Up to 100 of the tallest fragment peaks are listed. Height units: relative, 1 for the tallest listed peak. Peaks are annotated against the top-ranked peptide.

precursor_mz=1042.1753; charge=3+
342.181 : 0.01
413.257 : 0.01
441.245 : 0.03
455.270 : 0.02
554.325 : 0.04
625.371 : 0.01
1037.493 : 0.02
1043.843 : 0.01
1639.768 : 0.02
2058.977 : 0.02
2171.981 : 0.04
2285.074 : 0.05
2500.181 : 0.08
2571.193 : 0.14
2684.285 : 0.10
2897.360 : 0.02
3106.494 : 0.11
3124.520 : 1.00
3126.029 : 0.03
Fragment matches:
2171.981,y20
2285.074,y21
2500.181,y23
2571.193,y24
2684.285,y25
2897.360,y27
342.181,b3
441.245,b4
554.325,b5
625.371,b6
3124.520,p
Best match: VQNVIASQLNSQGFHEMMANSLTTAAYAK
How sure: probable, 90%
Also possible: none in contention
Elemental formula: C134H214N38O44S2
Calculated monoisotopic mass: 3123.5118 Da
Precursor error: -2.5 ppm
Intensity explained: 87%
Bond coverage: 7 of 28
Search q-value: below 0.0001
Protein match: Phenylalanine--tRNA ligase beta subunit (pheT, A0A1M5SIL1)
Location: 508-536
Observed mass: 3123.504 Da

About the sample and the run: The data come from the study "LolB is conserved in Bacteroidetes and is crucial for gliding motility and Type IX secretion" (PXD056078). Sampled organism(s): Flavobacterium johnsoniae. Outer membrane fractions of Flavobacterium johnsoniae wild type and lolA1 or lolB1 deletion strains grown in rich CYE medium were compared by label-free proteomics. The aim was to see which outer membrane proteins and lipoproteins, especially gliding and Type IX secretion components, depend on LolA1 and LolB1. Digestion was done with trypsin. Instrument of acquisition: timsTOF Pro.